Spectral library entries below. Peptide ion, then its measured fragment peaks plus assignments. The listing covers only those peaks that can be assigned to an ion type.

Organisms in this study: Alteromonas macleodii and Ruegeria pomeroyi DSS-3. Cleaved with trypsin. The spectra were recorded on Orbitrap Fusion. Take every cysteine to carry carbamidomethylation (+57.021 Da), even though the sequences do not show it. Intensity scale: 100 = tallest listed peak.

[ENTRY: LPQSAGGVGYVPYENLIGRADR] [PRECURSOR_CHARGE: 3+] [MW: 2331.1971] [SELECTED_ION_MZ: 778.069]
m/z (Th),Height %,assignment
998.007,100.0,y19(2+) isotope
918.974,71.7,y17(2+) isotope
997.506,64.8,y19(2+)
175.119,53.6,y1
918.470,49.1,y17(2+)
812.418,45.8,y14(2+) isotope
954.495,44.0,y18(2+) isotope
811.919,37.1,y14(2+)
1062.038,34.5,y20(2+) isotope
953.987,26.5,y18(2+)
1061.539,24.2,y20(2+)
313.150,20.7,int(PQS)
890.460,20.6,y16(2+) isotope
183.149,19.9,a2
1053.028,19.3,y20-NH3(2+)
1286.647,17.8,y11-NH3
652.337,17.6,y11(2+)
740.378,15.3,y21(3+)
211.144,14.7,b2
889.953,10.4,y16(2+)
321.191,9.4,b3-H2O
701.878,9.3,y12(2+)
339.203,9.3,b3
989.002,8.5,y19-NH3(2+)
457.761,8.3,y8(2+)
861.450,5.4,y15(2+)
216.098,5.2,int(SAG)
//
Confidence: 99%

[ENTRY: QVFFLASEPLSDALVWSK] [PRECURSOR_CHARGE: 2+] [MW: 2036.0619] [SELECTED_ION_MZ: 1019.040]
m/z (Th),Height %,assignment
1116.609,100.0,y10 isotope
228.133,97.2,b2
375.202,93.1,b3
1115.608,91.6,y10
420.222,82.7,y3
200.139,82.1,a2
1331.688,56.4,y12
295.143,52.9,int(FF)
505.247,52.1,b4-NH3
1402.723,48.0,y13
234.144,45.0,y2
519.290,44.7,y4
703.411,44.2,y6
358.175,39.3,b3-NH3
413.203,21.7,int(PLSD)
597.322,20.5,int(PLSDAL)
618.331,20.2,b5-NH3
408.228,19.1,int(FFL)
394.211,17.8,int(VFF)
522.271,16.6,b4
267.147,14.7,int(FF-CO)
357.186,14.4,b3-H2O
504.261,14.0,b4-H2O
210.123,11.9,b2-H2O
159.091,11.2,imm. W
261.159,11.1,int(FL)
233.165,10.7,int(FL-CO)
185.127,10.3,int(LA)
211.107,8.9,b2-NH3
//
Confidence: 99%